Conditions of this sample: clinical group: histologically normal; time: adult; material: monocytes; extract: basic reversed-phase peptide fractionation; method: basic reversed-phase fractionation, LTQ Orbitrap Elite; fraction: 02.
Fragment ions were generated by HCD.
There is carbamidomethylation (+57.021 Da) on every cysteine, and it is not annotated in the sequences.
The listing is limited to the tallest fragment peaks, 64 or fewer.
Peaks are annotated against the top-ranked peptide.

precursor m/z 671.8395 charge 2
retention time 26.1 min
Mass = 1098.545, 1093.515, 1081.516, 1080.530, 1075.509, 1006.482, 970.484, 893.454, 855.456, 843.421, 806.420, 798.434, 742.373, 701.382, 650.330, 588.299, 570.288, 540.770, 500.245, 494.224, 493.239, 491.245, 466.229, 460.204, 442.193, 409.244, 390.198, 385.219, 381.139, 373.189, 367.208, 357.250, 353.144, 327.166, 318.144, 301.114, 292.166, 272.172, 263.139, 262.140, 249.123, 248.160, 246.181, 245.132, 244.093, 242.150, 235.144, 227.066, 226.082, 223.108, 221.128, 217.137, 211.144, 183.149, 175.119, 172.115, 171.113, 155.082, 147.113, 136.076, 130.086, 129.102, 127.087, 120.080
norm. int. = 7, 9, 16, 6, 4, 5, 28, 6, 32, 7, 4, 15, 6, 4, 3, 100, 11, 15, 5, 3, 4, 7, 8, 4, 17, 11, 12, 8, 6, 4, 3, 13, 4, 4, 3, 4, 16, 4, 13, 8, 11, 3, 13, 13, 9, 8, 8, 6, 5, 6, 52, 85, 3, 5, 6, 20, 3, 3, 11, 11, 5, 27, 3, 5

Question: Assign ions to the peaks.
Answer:
127.087	int. GP-CO
129.102	y1-H2O
130.086	y1-NH3
147.113	y1
155.082	int. GP
183.149	int. PL-CO
211.144	int. PL
217.137	a2
242.150	int. IQ
244.093	int. QD
245.132	b2
262.140	y2
301.114	int. QDG
327.166	int. PTGA
373.189	b3
390.198	y4
409.244	int. PLPT
442.193	int. PTGAD
491.245	y5
540.770	y11-H2O++
570.288	y6-H2O
588.299	y6
701.382	y7
798.434	y8
855.456	y9
970.484	y10
1080.530	y11-H2O
1098.545	y11

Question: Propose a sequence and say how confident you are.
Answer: {"MIQDGPLPTGADK": 0.99}

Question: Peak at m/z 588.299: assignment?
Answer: The signal at m/z 588.299 is annotated y6: the last 6 residues (PTGADK), charge 1+.

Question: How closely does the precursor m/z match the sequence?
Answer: We calculate m/z 671.8372, so the error is +3.4 ppm.